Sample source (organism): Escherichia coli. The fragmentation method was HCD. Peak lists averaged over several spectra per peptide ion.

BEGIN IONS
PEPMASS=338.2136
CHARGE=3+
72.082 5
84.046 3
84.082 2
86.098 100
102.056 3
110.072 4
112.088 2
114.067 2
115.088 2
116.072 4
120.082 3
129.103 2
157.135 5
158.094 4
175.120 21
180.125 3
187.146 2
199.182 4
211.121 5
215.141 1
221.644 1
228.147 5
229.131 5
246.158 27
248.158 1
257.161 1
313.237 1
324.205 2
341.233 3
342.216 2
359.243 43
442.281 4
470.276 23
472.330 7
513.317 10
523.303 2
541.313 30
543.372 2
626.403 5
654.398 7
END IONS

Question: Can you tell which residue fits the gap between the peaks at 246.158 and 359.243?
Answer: The step is 113.085; leucine or isoleucine (L/I) has residue mass 113.084 and matches it.

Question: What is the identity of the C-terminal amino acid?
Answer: Arginine [R].

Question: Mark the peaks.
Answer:
175.120: y1
246.158: y2
359.243: y3
180.125: y3++
472.330: y4
228.147: b2
341.233: b3
470.276: b4
541.313: b5
654.398: b6
158.094: y1-NH3
229.131: y2-NH3
342.216: y3-NH3
211.121: b2-NH3
324.205: b3-NH3
523.303: b5-H2O
313.237: a3
442.281: a4
513.317: a5
626.403: a6
84.046: imm E-H2O
86.098: imm L/I
102.056: imm E
112.088: imm R-NH3

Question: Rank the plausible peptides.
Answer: ARLEALLAR [confident]

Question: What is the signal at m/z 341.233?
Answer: At m/z 341.233: b3, corresponding to the first 3 residues (ARL), charge 1+.